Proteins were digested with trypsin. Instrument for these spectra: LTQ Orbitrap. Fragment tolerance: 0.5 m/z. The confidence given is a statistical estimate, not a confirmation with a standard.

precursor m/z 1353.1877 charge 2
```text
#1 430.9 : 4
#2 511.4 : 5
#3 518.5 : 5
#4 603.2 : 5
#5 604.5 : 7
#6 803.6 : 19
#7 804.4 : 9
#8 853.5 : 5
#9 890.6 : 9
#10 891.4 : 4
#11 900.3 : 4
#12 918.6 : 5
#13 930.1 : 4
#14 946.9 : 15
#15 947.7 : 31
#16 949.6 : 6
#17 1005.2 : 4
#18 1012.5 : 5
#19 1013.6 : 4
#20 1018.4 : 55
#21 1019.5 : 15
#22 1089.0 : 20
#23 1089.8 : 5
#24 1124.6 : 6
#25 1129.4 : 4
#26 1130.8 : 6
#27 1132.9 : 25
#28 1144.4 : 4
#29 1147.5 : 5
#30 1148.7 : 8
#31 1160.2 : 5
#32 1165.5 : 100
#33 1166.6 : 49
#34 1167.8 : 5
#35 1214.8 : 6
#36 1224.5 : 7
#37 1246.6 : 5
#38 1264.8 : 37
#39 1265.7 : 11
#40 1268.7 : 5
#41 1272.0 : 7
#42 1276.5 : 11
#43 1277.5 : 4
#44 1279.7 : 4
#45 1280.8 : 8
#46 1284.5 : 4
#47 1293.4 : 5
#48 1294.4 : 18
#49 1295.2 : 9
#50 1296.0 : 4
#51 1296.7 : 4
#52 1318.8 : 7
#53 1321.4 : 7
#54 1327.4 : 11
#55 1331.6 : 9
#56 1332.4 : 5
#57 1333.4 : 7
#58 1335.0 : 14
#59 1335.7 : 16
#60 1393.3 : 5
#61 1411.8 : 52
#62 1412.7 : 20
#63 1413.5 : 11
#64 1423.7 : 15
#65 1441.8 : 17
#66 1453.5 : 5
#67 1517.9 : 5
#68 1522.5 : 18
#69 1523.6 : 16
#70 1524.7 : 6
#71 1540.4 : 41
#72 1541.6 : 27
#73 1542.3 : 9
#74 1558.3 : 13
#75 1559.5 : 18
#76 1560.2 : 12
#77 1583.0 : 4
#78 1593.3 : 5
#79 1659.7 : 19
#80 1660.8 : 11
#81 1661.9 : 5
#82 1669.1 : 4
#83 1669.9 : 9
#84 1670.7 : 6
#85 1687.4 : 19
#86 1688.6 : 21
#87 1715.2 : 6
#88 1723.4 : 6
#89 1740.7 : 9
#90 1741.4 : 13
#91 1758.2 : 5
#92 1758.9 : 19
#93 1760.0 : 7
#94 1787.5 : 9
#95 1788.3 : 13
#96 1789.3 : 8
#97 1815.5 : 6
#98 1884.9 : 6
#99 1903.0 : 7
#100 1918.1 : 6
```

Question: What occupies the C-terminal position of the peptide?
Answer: K (lysine).

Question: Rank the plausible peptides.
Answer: VASALSPYEQTFFVFAGSSLEDVLK [99%]

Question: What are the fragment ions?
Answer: 603.2 is y5, 803.6 is y7 +SL, 890.6 is y8 +S, 947.7 is y9 +G, 1018.4 is y10 +A, 1165.5 is y11 +F, 1264.8 is y12 +V, 1411.8 is y13 +F, 1659.7 is y15 +TF, 1089.0 is y19²⁺, 1132.9 is y20²⁺ +S, 918.6 is b9, 1294.4 is b12 +QTF, 1441.8 is b13 +F, 1540.4 is b14 +V, 1758.9 is b16 +FA, 1903.0 is b18 +GS, 1148.7 is y11-NH3, 1246.6 is y12-H2O, 511.4 is b6-H2O, 900.3 is b9-H2O, 1129.4 is b11-H2O, 1276.5 is b12-H2O, 1423.7 is b13-H2O, 1669.9 is b15-H2O, 1884.9 is b18-H2O, 804.4 is y7 M+1, 891.4 is y8 M+1, 1019.5 is y10 M+1, 1166.6 is y11 M+1, 1265.7 is y12 M+1, 1295.2 is b12 M+1, 1412.7 is y13 M+1, 1541.6 is b14 M+1, 1660.8 is y15 M+1, 1760.0 is b16 M+1

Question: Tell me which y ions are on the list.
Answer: y5, y7, y8, y9, y10, y11, y12, y13, y15, y19 and y20.

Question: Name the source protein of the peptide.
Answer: Transcobalamin-2 (Tcn2, O88968), residues 339 to 363.

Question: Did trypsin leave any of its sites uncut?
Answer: No, none.

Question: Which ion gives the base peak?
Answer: The peak at m/z 1165.5 is y11: the last 11 residues (FAGSSLEDVLK), charge 1+.